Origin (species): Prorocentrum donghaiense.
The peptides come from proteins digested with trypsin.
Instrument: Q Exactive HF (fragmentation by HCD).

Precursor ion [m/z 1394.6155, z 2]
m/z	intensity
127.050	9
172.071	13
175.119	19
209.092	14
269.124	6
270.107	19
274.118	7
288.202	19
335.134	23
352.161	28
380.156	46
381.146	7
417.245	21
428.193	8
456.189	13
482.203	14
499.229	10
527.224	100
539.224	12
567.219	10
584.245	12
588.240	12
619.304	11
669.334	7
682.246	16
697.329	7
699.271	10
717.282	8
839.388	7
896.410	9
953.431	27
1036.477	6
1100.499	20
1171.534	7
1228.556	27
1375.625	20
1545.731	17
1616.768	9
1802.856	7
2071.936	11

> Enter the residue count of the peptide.
It contains 27 residues.

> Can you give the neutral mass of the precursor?
2787.216 Da; that is (m/z − 1.00728) times 2.

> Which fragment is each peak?
b5-H2O+: 527.224
b4-H2O+: 380.156
y9+: 953.431
y12+: 1228.556
internal-GGGY: 335.134
y3+: 417.245
y13+: 1375.625
y10+: 1100.499
internal-GDP: 270.107
y2+: 288.202
y1+: 175.119
y15+: 1545.731
b2-H2O+: 209.092
internal-PGDW: 456.189
internal-GN: 172.071
b6-H2O+: 584.245
internal-PGNFGD: 588.240
y5+: 619.304
y20+: 2071.936
b7-H2O+: 699.271
y8+: 896.410
y16+: 1616.768
b7+: 717.282
y11+: 1171.534
y17+: 1802.856
y7+: 839.388
internal-PGN: 269.124
y20++: 1036.477

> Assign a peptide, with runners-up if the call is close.
EPGNFGDPGDWAGLFGAFGGGYSDEIR
Confidence: high
Alternative assignments: nothing close

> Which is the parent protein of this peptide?
Uncharacterized protein (PCOR1329_LOCUS76329, A0ABN9XFN6, Prorocentrum cordatum), residues 208 to 234 (other genes whose proteins hold it: 2).

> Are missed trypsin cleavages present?
No site was missed.

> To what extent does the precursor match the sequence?
Referenced to the computed m/z of 1394.6173, the error is -1.3 ppm.

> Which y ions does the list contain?
y1, y2, y3, y5, y7, y8, y9, y10, y11, y12, y13, y15, y16, y17 and y20.